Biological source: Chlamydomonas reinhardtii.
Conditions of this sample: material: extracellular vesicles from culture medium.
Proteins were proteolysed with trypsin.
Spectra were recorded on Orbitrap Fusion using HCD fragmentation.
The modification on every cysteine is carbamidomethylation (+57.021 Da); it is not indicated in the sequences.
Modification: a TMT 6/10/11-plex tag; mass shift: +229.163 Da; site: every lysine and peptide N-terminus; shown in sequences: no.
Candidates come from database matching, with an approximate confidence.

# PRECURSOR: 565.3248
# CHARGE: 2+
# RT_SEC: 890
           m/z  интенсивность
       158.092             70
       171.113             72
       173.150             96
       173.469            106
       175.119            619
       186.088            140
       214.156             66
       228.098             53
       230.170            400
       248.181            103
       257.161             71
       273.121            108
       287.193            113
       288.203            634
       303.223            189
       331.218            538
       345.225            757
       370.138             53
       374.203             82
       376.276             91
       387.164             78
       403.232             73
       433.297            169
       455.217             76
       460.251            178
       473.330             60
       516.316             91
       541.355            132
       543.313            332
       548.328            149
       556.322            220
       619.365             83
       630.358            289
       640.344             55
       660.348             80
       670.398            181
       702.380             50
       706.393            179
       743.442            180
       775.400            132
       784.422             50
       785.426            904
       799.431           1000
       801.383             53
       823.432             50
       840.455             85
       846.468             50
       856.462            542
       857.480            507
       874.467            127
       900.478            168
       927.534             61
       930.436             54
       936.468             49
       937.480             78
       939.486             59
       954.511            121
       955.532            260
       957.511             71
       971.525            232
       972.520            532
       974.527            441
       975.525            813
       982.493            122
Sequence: TPLEDAVR - near certain, 99%
Monoisotopic mass: 1128.6342 Da; Bonds covered: 7 of 7; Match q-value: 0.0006; Protein match: Protein kinase domain-containing protein (CHLRE_12g507750v5, A0A2K3D2U5); Organism: Chlamydomonas reinhardtii; Residues whose order the peaks leave open: none
Annotated peaks:
ion	m/z
y7	799.431
b5	785.426
y3	345.225
y1	175.119
b6	856.462
b1	331.218
whole tag	230.170
b7	955.532
prec-H2O++	556.322
a1	303.223
b4	670.398
y4	460.251
b3	541.355
internal PLED	455.217
internal AV	171.113
y2-NH3	257.161
y1-NH3	158.092
a7	927.534
y6	702.380